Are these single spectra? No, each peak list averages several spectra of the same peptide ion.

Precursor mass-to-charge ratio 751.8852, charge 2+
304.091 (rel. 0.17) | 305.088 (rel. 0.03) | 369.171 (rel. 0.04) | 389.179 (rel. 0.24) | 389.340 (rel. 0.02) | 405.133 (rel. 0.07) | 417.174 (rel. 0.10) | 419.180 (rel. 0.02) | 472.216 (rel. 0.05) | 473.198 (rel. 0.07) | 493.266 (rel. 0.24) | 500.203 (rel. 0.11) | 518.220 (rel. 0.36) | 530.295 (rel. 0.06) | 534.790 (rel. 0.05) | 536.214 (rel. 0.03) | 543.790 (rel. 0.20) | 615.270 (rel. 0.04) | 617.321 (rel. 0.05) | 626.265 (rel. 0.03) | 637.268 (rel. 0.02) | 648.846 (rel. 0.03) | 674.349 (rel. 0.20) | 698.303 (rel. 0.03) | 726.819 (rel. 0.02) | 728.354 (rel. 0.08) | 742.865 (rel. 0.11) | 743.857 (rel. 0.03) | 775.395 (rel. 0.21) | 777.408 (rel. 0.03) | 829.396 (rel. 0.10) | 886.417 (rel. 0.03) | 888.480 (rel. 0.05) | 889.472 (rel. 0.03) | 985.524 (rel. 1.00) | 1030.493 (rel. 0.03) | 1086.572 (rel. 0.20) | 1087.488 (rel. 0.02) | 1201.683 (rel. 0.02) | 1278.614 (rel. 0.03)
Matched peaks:
y5 530.295
y6 +S 617.321
y7 +G 674.349
y8 +T 775.395
y9 +L 888.480
y10 +P 985.524
y10++ 493.266
y11 +T 1086.572
y11++ 543.790
b3 +MGD 304.091
b4 +I 417.174
b5 +T 518.220
b6 +P 615.270
b7 +L 728.354
b8 +T 829.396
b9 +G 886.417
b12 +SGG 1087.488
y11-H2O++ 534.790
y13-H2O++ 648.846
b5-H2O 500.203
a4 389.179
prec-H2O++ 742.865
y9 13C 889.472
First choice: MGDITPLTGSGGQIR (0.99)
Elemental formula: C62H107N19O22S | Theoretical neutral mass: 1501.7559 Da | Matched intensity: 86%

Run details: Taxon: Zea mays. For these spectra the fragmentation method was CID.